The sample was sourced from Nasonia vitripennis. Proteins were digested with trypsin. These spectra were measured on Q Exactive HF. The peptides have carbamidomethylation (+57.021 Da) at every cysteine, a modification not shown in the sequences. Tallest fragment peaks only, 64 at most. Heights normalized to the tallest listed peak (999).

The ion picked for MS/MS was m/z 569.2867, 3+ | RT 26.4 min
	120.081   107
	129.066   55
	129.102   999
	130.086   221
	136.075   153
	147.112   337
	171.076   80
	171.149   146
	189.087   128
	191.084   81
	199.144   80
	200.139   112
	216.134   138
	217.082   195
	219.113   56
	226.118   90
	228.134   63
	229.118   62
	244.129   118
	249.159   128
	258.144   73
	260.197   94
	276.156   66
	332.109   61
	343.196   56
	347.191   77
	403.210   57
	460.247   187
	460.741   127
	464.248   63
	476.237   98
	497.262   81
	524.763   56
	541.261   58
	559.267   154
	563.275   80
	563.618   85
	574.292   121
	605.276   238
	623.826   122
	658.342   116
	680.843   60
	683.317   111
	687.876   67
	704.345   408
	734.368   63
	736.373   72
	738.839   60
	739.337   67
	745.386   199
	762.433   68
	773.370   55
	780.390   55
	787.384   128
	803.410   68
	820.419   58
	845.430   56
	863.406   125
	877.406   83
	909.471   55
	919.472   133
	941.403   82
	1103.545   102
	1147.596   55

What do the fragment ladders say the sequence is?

Charge 3+ and m/z 569.2867 put the neutral mass of the precursor at 1704.838 Da.

y ions in order from the C-terminus, measured from water plus a proton (19.018):
y1 147.112: +128.094 = K
y2 276.156: +129.044 = E
y3 347.191: +71.035 = A
y4 476.237: +129.046 = E
y5 605.276: +129.039 = E
y6 704.345: +99.069 = V
y8 919.472: +215.127 = a gap consistent with K + S
y10 1147.596: +228.124 = a gap consistent with D + L/I, or E + V
The gap from the last y ion to the whole peptide (MH+) is 558.25, which corresponds to a stretch of undetermined residues

b series, N-terminal end first, starting from the mass of a proton (1.007):
b2 217.082: +216.075 = a gap consistent with D + T, or E + S
b3 332.109: +115.027 = D
b5 559.267: +227.158 = a gap consistent with A + R, or K + V
b6 658.342: +99.075 = V
b7 787.384: +129.042 = E

From these steps alone: [216.075 Da]D[227.158 Da]VE[215.127 Da]VEEAEK.

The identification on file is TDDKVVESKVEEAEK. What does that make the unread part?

- TD: calculated 216.075, observed 216.075
- KV: calculated 227.163, observed 227.158
- SK: calculated 215.127, observed 215.127
Peptide mass: 1704.842 Da (calculated).

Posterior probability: 99%
Fragment assignments:
y1: 147.112
y2: 276.156
y3: 347.191
y4: 476.237
y5: 605.276
y6: 704.345
y8: 919.472
y8^2: 460.247
y9^2: 524.763
y10: 1147.596
y10^2: 574.292
y11^2: 623.826
y12^2: 687.876
y13^2: 745.386
y13^3: 497.262
b2: 217.082
b3: 332.109
b5: 559.267
b6: 658.342
b7: 787.384
b14^2: 780.390
y1-H2O: 129.102
y1-NH3: 130.086
y2-H2O: 258.144
y13-H2O^2: 736.373
b5-H2O: 541.261
a2: 189.087
prec-H2O^3: 563.275
prec-NH3^3: 563.618
internal VV-CO: 171.149
internal VV: 199.144
internal SK: 216.134
internal VE: 229.118
internal DK: 244.129
internal DKV: 343.196